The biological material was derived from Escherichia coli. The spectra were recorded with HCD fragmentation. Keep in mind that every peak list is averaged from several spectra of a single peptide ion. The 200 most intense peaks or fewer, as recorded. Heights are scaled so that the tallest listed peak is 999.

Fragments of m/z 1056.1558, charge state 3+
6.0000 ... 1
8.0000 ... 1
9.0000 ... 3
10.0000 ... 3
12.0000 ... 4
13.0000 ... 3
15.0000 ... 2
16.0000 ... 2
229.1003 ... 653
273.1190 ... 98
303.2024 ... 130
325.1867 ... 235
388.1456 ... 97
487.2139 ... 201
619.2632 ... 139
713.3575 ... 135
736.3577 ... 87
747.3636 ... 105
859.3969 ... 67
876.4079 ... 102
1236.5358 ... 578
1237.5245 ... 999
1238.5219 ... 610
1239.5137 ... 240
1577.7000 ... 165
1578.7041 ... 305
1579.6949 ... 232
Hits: {"DSGQVFLQPLN(deam)PQYPMIPC(cam)N(deam)ESC(cam)SVVGK": 0.85}
Modifications: deamidation on N11, carbamidomethylation on C19, deamidation on N20 and carbamidomethylation on C23 | Calculated mass: 3165.4457 Da | Matched intensity: 75% | Bonds covered: 7 of 27
Annotation: 229.1003 (int PM) | 273.1190 (int SGQ) | 303.2024 (y3) | 388.1456 (b4) | 487.2139 (b5) | 619.2632 (y11++) | 736.3577 (y7) | 747.3636 (b7) | 1237.5245 (y11) | 1238.5219 (y11 isotope) | 1239.5137 (y11 2nd isotope) | 1578.7041 (y14) | 1579.6949 (y14 isotope)